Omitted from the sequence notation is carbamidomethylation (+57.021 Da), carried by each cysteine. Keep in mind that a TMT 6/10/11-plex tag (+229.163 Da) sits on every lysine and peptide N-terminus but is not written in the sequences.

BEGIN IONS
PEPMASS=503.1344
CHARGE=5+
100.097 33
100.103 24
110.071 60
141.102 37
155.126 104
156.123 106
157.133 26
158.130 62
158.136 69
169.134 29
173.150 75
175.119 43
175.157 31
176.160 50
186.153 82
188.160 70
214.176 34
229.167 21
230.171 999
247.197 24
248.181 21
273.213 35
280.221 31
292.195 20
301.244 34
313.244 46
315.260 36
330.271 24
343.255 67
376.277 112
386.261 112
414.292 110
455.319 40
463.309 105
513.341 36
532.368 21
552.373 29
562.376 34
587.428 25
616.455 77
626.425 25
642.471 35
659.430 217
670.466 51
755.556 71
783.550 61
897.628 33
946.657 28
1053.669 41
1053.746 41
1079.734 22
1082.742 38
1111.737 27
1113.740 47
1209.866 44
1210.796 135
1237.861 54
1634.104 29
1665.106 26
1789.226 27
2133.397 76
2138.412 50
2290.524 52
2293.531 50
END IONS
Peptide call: M[Oxidation]KLPKPPKPVSK
How sure: very high
Modifications: oxidation on M1
Molecular formula: C103[13C]20H212N21[15N]5O25S
Error: -0.2 ppm
Share of listed intensity explained: 44%
Bond coverage: 7 of 11
Protein match: HLA class II histocompatibility antigen gamma chain (CD74, P04233)
Peaks accounted for: cleaved tag 230.171 | y1 376.277 | y2 463.309 | y3 562.376 | y4 659.430 | b2-CH4SO 670.466 | b3-CH4SO 783.550 | y6 1113.740 | y7 1210.796 | b5-CH4SO 1237.861 | y9 1665.106 | b8-CH4SO 1789.226

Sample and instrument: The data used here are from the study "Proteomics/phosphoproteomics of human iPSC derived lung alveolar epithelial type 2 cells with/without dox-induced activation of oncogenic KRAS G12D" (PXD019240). Source species: Homo sapiens. Sample conditions: strain: iPSC line with NKX2-1 GFP and SFTPC tdTomato reporters; material: iPSC-derived alveolar epithelial type 2 cells; genotype: doxycycline-inducible KRAS G12D in AAVS1; extract: phosphopeptide enrichment; tmt mix: doxycycline vs vehicle. The proteins underwent trypsin digestion. Measured on Q Exactive HF-X. The software merged each recognised isotope cluster into one peak at charge 1.